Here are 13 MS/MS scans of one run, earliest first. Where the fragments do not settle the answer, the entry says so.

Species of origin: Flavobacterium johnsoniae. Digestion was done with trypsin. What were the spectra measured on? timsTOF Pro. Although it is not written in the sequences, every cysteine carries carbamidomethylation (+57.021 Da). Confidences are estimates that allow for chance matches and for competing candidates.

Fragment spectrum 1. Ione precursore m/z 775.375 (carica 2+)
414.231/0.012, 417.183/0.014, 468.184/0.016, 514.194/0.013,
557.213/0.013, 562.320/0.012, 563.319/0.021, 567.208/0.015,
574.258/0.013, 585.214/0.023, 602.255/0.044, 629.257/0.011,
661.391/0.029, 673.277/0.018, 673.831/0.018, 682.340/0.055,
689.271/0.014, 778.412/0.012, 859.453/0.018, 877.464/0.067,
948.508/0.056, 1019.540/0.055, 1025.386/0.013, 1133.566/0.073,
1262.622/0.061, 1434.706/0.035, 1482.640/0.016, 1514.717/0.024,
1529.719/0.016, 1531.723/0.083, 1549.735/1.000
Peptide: DATQ[Deamidated]NAATDVKDATK (95%); alternatively DATQN[Deamidated]AATDVKDATK (5%)
Monoisotopic mass: 1548.7267 Da | Bonds covered: 8 of 14
Fragment ions, assuming the first: y(5)+ = 562.320, y(6)+ = 661.391, y(8)+ = 877.464, y(9)+ = 948.508, y(10)+ = 1019.540, y(12)+ = 1262.622, y(13)++ = 682.340, y(14)+ = 1434.706, b(7)+ = 673.277, y(8)-H2O+ = 859.453, y(13)-NH3++ = 673.831, b(6)-NH3+ = 585.214, p+ = 1549.735

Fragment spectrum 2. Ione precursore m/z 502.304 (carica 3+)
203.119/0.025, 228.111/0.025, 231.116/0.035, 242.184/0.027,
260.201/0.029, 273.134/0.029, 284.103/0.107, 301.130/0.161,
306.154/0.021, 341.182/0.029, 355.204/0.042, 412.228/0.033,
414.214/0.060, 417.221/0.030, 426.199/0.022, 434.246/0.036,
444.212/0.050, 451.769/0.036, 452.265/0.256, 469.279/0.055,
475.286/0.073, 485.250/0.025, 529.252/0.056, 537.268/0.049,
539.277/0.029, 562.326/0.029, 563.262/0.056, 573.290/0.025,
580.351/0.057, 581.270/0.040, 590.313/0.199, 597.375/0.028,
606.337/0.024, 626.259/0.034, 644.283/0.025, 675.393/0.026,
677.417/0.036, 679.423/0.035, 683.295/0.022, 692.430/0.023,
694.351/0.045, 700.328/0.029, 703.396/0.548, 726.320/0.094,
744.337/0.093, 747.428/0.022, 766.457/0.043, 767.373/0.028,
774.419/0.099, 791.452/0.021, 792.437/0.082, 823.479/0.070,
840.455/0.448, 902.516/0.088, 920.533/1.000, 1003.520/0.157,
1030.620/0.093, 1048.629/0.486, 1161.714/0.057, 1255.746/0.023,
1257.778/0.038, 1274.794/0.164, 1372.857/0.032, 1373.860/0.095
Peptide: MVIIKPGSVKPHAK (99%)
Monoisotopic mass: 1503.8959 Da | Bonds covered: 11 of 13
Fragment ions: y(3)+ = 355.204, y(4)+ = 452.265, y(5)+ = 580.351, y(6)+ = 679.423, y(7)+ = 766.457, y(8)+ = 823.479, y(9)+ = 920.533, y(10)+ = 1048.629, y(11)+ = 1161.714, y(12)+ = 1274.794, y(13)+ = 1373.860, b(2)+ = 231.116, y(9)-H2O+ = 902.516, y(9)-H2O++ = 451.769, y(10)-H2O+ = 1030.620, y(12)-NH3+ = 1257.778, a(2)+ = 203.119, internal IK = 242.184, internal PHA = 306.154, internal PGSV = 341.182, internal PGSVK = 469.279

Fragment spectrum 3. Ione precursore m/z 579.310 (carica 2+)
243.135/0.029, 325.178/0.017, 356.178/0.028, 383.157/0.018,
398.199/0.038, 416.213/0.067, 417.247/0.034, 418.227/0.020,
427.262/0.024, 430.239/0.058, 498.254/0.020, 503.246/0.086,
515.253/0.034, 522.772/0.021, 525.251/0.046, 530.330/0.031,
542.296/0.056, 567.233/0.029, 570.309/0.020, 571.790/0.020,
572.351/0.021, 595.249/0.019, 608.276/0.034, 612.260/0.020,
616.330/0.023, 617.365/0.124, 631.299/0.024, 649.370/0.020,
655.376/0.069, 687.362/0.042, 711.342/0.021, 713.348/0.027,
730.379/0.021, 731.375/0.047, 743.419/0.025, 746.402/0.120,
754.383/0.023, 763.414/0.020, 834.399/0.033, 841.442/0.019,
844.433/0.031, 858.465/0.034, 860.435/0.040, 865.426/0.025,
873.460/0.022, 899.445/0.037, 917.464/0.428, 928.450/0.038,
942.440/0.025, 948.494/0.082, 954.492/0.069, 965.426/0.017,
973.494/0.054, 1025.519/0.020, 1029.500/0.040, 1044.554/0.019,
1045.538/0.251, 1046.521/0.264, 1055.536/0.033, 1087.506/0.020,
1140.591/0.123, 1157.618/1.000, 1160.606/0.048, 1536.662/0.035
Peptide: LADKNISPDGK (90%)
Monoisotopic mass: 1156.6088 Da | Bonds covered: 8 of 10
Fragment ions: y(4)+ = 416.213, y(5)+ = 503.246, y(6)+ = 616.330, y(7)+ = 730.379, y(8)+ = 858.465, y(9)+ = 973.494, y(10)++ = 522.772, b(5)+ = 542.296, b(6)+ = 655.376, b(9)+ = 954.492, y(4)-H2O+ = 398.199, y(7)-NH3+ = 713.348, y(8)-NH3+ = 841.442, p-H2O++ = 570.309, p+ = 1157.618

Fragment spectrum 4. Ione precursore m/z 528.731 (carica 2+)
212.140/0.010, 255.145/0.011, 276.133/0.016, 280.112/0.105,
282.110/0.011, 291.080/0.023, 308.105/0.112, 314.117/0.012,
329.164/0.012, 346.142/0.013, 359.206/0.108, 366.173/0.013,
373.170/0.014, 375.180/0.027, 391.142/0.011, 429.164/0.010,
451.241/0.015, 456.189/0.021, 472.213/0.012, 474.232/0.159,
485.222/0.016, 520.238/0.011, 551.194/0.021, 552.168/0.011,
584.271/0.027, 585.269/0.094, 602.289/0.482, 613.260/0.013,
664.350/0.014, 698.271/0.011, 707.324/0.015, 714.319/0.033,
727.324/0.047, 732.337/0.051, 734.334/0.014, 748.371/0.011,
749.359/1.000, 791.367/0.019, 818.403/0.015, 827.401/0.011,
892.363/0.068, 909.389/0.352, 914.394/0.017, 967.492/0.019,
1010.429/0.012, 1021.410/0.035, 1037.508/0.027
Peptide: FCFQDSPR (99%)
Monoisotopic mass: 1055.4495 Da | Bonds covered: 5 of 7
Fragment ions: y(3)+ = 359.206, y(4)+ = 474.232, y(5)+ = 602.289, y(6)+ = 749.359, y(6)++ = 375.180, y(7)+ = 909.389, b(2)+ = 308.105, b(5)+ = 698.271, y(2)-NH3+ = 255.145, y(5)-H2O+ = 584.271, y(5)-NH3+ = 585.269, y(6)-NH3+ = 732.337, y(6)-H2O++ = 366.173, y(7)-NH3+ = 892.363, a(2)+ = 280.112, internal FQ = 276.133, internal CFQD = 551.194

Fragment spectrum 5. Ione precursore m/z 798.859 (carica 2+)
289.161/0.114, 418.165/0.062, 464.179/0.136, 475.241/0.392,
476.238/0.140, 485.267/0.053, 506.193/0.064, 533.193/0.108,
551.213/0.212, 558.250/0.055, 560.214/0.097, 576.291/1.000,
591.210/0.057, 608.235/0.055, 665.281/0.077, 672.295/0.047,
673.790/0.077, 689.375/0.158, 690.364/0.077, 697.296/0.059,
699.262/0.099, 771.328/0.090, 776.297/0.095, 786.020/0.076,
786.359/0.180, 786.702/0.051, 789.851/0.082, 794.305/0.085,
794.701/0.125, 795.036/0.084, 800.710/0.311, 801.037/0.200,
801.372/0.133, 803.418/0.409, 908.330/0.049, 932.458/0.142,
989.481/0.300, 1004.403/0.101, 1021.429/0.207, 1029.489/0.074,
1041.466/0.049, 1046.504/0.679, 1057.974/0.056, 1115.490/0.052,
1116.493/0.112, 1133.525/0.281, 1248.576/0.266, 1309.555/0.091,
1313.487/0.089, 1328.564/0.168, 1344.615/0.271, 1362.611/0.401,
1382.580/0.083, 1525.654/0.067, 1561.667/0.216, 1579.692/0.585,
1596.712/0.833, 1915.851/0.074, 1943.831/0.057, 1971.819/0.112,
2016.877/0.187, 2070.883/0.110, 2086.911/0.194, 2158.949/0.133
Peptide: AYNN[Deamidated]SGGENITWNR (80%); alternatively AYN[Deamidated]NSGGENITWNR (15%)
Fragment ions, assuming the first: y(2)+ = 289.161, y(3)+ = 475.241, y(4)+ = 576.291, y(5)+ = 689.375, y(6)+ = 803.418, y(7)+ = 932.458, y(8)+ = 989.481, y(9)+ = 1046.504, y(10)+ = 1133.525, y(11)+ = 1248.576, y(12)+ = 1362.611, y(13)+ = 1525.654, b(4)+ = 464.179, b(5)+ = 551.213, b(6)+ = 608.235, b(8)+ = 794.305, b(9)+ = 908.330, b(10)+ = 1021.429, y(9)-NH3+ = 1029.489, y(10)-NH3+ = 1116.493, y(12)-H2O+ = 1344.615, b(5)-H2O+ = 533.193, b(6)-NH3+ = 591.210, b(8)-H2O+ = 776.297, b(10)-NH3+ = 1004.403, p-H2O++ = 789.851, p+ = 1596.712

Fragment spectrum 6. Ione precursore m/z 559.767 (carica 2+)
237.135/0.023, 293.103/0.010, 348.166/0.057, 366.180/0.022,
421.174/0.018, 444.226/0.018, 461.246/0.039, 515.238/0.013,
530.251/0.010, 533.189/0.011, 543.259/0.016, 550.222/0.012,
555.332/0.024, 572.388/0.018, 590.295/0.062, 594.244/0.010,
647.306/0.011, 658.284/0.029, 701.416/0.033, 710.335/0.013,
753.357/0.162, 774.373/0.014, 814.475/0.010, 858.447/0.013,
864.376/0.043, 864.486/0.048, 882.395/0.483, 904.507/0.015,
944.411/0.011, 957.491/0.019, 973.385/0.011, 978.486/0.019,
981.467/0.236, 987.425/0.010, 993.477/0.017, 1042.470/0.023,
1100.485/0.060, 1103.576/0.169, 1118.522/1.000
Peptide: HVEYETANR (99%)
Monoisotopic mass: 1117.5152 Da | Bonds covered: 6 of 8
Fragment ions: y(4)+ = 461.246, y(5)+ = 590.295, y(6)+ = 753.357, y(7)+ = 882.395, y(8)+ = 981.467, b(2)+ = 237.135, b(3)+ = 366.180, b(5)+ = 658.284, b(8)+ = 944.411, y(4)-NH3+ = 444.226, y(7)-H2O+ = 864.376, b(3)-H2O+ = 348.166, p+ = 1118.522

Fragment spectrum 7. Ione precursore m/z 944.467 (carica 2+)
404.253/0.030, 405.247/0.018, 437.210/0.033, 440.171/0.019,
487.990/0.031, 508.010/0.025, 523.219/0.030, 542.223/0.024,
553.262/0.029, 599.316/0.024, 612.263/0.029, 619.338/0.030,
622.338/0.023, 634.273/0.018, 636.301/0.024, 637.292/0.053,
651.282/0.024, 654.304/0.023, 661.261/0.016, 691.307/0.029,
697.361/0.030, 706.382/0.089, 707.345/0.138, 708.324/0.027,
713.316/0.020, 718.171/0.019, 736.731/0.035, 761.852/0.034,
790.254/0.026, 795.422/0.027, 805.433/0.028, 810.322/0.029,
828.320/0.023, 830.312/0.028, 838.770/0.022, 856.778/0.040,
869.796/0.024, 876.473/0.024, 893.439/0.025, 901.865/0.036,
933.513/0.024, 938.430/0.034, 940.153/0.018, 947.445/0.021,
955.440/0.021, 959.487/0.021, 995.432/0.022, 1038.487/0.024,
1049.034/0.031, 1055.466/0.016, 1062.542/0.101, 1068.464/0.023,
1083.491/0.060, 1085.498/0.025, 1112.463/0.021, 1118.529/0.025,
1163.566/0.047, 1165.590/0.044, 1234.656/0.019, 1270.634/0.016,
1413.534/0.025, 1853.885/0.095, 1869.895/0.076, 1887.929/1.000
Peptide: ILD[Dehydrated]DNTATEGAVSSQLSGK (35%); alternatively ILDD[Dehydrated]NTATEGAVSSQLSGK (35%); alternatively ILDDNT[Dehydrated]ATEGAVSSQLSGK (20%); alternatively other (10%)
Fragment ions, assuming the first: y(4)+ = 404.253, y(6)+ = 619.338, y(7)+ = 706.382, y(8)+ = 805.433, y(9)+ = 876.473, y(10)+ = 933.513, y(11)+ = 1062.542, b(5)+ = 553.262, b(6)+ = 654.304, b(9)+ = 955.440, b(11)+ = 1083.491, b(6)-H2O+ = 636.301, b(6)-NH3+ = 637.292, b(7)-H2O+ = 707.345, b(7)-NH3+ = 708.324, b(10)-NH3+ = 995.432, p+ = 1887.929

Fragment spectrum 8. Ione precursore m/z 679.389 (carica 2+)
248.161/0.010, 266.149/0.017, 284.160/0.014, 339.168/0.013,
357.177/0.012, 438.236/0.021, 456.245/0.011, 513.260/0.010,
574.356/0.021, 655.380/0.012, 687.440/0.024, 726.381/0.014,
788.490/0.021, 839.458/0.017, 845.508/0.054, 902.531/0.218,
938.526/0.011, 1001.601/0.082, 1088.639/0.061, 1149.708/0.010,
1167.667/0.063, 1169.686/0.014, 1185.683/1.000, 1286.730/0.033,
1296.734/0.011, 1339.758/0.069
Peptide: ATPSVGGTINIVTK (99%)
Monoisotopic mass: 1356.7613 Da | Bonds covered: 10 of 13
Fragment ions: y(2)+ = 248.161, y(5)+ = 574.356, y(6)+ = 687.440, y(7)+ = 788.490, y(8)+ = 845.508, y(9)+ = 902.531, y(10)+ = 1001.601, y(11)+ = 1088.639, y(12)+ = 1185.683, y(13)+ = 1286.730, b(4)+ = 357.177, b(5)+ = 456.245, y(12)-H2O+ = 1167.667, b(4)-H2O+ = 339.168, b(5)-H2O+ = 438.236, internal PSV-H2O = 266.149, internal PSV = 284.160

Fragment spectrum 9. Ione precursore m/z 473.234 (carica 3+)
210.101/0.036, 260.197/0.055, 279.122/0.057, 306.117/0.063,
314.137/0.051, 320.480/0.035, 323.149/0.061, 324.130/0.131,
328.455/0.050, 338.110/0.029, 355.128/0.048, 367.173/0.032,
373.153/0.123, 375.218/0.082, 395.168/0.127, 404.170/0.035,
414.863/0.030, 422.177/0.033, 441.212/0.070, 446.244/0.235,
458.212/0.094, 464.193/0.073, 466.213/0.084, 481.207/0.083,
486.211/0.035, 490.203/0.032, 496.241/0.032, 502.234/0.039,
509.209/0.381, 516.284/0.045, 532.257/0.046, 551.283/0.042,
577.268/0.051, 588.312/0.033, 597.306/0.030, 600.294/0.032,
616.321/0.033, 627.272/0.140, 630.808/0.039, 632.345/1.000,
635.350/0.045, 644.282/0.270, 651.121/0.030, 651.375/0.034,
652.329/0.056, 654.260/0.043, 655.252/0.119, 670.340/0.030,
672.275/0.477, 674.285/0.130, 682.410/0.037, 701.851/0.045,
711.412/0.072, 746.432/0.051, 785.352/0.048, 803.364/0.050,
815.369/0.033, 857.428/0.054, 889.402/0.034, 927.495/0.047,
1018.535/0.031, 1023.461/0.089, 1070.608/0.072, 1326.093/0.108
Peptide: DAHANYLWADLK at M+1 (99%)
Monoisotopic mass: 1415.6834 Da | Bonds covered: 7 of 11
Fragment ions: y(2)+ = 260.197, y(3)+ = 375.218, y(5)+ = 632.345, b(3)+ = 324.130, b(4)+ = 395.168, b(5)+ = 509.209, b(6)+ = 672.275, b(7)+ = 785.352, b(3)-H2O+ = 306.117, b(6)-H2O+ = 654.260, b(6)-NH3+ = 655.252, a(4)+ = 367.173, a(6)+ = 644.282, internal HAN = 323.149, internal WAD = 373.153, internal HANY = 486.211

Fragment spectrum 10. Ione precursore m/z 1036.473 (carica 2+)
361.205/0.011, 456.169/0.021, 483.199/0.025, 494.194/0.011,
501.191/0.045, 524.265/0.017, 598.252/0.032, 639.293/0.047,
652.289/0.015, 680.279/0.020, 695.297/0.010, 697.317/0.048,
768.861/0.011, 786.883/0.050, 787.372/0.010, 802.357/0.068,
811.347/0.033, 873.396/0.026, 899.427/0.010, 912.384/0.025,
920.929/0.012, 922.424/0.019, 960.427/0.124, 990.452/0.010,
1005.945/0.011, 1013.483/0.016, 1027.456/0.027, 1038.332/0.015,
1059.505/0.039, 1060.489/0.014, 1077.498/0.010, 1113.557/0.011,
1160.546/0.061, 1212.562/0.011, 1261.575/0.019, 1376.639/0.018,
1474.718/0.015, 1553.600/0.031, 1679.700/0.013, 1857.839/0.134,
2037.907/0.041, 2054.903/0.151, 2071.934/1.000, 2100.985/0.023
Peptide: DVN[Deamidated]GNPVNTTVSAYDYWR (85%); alternatively DVNGN[Deamidated]PVNTTVSAYDYWR (10%)
Monoisotopic mass: 2070.9283 Da | Bonds covered: 13 of 17
Fragment ions, assuming the first: y(2)+ = 361.205, y(3)+ = 524.265, y(4)+ = 639.293, y(5)+ = 802.357, y(6)+ = 873.396, y(7)+ = 960.427, y(8)+ = 1059.505, y(9)+ = 1160.546, y(10)+ = 1261.575, y(12)+ = 1474.718, y(16)+ = 1857.839, b(5)+ = 501.191, b(6)+ = 598.252, b(7)+ = 697.317, b(8)+ = 811.347, y(16)-NH3++ = 920.929, b(7)-NH3+ = 680.279, p-H2O++ = 1027.456

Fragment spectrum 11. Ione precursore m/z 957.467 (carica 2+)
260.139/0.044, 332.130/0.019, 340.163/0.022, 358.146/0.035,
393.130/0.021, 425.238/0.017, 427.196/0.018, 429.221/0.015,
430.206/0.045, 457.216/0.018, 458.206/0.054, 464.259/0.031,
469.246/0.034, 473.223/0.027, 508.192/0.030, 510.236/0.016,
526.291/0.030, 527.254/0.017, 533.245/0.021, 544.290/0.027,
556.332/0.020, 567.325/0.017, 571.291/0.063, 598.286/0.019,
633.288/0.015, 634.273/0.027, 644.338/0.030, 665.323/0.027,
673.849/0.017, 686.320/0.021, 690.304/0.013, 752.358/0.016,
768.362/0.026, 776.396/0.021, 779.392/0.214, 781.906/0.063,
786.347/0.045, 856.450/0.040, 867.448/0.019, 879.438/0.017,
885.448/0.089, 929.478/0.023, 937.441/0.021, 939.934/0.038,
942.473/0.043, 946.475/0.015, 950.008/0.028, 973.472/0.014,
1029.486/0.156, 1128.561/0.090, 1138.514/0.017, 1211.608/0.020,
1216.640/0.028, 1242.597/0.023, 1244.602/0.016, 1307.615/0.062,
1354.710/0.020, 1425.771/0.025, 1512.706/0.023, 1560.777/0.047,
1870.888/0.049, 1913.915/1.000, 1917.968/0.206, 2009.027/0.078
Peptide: GN[Deamidated]WVLTNVSYPGSDYIK (80%); alternatively other (20%)
Fragment ions: y(7)+ = 779.392, y(8)+ = 942.473, y(9)+ = 1029.486, y(10)+ = 1128.561, y(11)+ = 1242.597, b(4)+ = 458.206, b(5)+ = 571.291, b(8)+ = 885.448, y(6)-NH3+ = 665.323, b(7)-H2O+ = 768.362, b(8)-H2O+ = 867.448, internal PGSDYI = 633.288

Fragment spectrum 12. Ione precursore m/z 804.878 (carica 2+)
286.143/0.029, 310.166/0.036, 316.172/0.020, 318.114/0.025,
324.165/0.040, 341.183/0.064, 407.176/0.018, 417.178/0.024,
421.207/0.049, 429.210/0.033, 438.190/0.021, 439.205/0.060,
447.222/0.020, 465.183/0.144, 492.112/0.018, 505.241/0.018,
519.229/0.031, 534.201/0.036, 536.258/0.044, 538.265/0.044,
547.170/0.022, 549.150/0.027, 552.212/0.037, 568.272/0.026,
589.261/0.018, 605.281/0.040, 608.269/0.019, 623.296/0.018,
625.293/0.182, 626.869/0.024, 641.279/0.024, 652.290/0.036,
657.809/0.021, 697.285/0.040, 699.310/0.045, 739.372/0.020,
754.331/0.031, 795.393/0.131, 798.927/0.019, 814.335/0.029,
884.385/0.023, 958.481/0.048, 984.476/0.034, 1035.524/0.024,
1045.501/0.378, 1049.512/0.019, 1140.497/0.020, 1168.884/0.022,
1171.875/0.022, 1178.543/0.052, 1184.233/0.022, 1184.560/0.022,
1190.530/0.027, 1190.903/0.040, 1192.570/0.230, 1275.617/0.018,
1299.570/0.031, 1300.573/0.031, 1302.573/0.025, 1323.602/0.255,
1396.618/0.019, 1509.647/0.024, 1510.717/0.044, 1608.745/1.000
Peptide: VN[Deamidated]AMFSYGIWEYK (95%)
Monoisotopic mass: 1607.7330 Da | Bonds covered: 8 of 12
Fragment ions: y(4)+ = 625.293, y(6)+ = 795.393, y(7)+ = 958.481, y(8)+ = 1045.501, y(9)+ = 1192.570, y(10)+ = 1323.602, y(12)+ = 1509.647, b(3)+ = 286.143, b(4)+ = 417.178, b(7)+ = 814.335, b(11)+ = 1299.570, y(3)-H2O+ = 421.207, y(4)-NH3+ = 608.269, internal IWE = 429.210, b(11)+ iso1 = 1300.573

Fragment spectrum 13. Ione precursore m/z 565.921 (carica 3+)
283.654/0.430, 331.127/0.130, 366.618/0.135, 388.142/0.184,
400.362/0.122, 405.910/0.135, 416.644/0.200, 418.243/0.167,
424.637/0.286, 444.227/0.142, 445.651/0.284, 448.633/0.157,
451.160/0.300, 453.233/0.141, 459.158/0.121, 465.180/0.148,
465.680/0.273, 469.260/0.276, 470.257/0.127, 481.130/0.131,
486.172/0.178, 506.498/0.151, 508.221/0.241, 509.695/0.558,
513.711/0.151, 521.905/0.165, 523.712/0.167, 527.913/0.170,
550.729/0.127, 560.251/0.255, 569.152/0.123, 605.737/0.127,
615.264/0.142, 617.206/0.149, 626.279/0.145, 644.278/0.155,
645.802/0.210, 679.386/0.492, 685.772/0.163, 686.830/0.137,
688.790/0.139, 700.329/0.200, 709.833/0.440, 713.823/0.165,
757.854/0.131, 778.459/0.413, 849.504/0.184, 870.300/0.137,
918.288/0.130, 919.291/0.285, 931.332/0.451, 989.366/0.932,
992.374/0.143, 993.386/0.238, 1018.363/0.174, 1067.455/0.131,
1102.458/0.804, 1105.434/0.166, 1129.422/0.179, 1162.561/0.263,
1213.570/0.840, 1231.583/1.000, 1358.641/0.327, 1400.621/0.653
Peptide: DYWAASDAVLPFFR with a calcium ion in place of two protons (+37.947 Da) (unlocalised) (40%); alternatively other (60%)
Fragment ions: y(3)+ = 469.260, y(4)++ = 283.654, y(5)+ = 679.386, y(6)+ = 778.459, y(7)+ = 849.504, y(11)+ = 1231.583, b(3)+ = 465.180, b(8)+ = 918.288, y(11)-H2O+ = 1213.570, y(12)-NH3+ = 1400.621, y(12)-H2O++ = 700.329, p-NH3+++ = 560.251